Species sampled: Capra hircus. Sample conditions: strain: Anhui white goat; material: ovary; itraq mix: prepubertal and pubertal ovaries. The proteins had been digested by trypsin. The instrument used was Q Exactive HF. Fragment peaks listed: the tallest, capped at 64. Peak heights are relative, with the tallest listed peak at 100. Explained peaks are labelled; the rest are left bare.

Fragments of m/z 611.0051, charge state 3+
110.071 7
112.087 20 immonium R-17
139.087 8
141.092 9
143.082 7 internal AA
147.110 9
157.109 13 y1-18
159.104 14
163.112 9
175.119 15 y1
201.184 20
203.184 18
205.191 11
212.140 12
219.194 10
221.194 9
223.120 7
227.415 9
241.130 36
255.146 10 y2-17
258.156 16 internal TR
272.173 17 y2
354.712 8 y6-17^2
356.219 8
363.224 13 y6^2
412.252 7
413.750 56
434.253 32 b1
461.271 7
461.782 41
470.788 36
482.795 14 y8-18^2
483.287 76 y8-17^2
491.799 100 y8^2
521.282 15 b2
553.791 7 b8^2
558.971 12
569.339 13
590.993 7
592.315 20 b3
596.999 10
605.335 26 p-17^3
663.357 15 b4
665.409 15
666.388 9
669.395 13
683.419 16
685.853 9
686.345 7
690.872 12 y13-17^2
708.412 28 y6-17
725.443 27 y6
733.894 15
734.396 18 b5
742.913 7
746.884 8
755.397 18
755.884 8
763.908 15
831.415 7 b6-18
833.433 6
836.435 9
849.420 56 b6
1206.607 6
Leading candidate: [+304.2054]-ESAAADTRPTVRPR
Confidence: 99%
Lower-ranked matches: -
Mods: an iTRAQ 8-plex tag on the N-terminus; Formula: C69[13C]7H131N26[15N]O25; Precursor error: -4.4 ppm; Intensity explained: 51%; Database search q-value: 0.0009; Source protein: NADH dehydrogenase [ubiquinone] iron-sulfur protein 3, mitochondrial (NDUFS3, A0A8C2RQS1); Protein's organism: Capra hircus; Precursor neutral mass: 1829.993 Da; Residues whose order the peaks leave open: T7-R8, P9-R12